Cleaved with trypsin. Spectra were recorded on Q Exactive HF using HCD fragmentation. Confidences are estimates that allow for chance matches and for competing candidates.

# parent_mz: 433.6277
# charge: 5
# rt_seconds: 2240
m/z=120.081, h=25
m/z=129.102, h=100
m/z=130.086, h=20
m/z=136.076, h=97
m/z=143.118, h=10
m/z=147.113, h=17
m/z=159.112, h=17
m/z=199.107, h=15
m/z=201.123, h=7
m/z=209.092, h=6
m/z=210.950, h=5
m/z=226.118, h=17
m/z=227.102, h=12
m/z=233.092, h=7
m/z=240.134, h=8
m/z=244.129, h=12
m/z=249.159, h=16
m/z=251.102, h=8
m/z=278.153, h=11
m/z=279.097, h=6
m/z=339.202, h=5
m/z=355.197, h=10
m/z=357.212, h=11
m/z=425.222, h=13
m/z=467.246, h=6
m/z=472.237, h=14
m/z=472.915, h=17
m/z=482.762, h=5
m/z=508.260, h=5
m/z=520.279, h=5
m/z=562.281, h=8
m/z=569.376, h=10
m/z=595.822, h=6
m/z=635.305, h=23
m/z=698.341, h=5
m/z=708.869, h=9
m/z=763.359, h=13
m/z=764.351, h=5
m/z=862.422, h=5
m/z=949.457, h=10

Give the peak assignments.
147.113,y1
278.153,y2
425.222,y3
562.281,y4
763.359,y6
862.422,y7
949.457,y8
595.822,y10²⁺
708.869,y12²⁺
472.915,y12³⁺
520.279,b4
129.102,y1-H2O
130.086,y1-NH3
249.159,a2
199.107,internal-PE-CO
201.123,internal-LS
209.092,internal-PE-H2O
227.102,internal-PE
244.129,internal-DK
251.102,internal-YD-CO
279.097,internal-YD
355.197,internal-PEK
357.212,internal-DKI
472.237,internal-DKID
120.081,imm F
136.076,imm Y

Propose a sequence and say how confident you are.
LYDKIDPEKLSVNSHFMK - confident, 99%

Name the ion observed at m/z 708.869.
That peak, m/z 708.869, is y12²⁺: the last 12 residues (PEKLSVNSHFMK), charge 2+.

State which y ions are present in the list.
y1, y2, y3, y4, y6, y7, y8, y10 and y12.

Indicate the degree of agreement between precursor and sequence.
Calculated m/z 433.6280 implies an error of -0.6 ppm.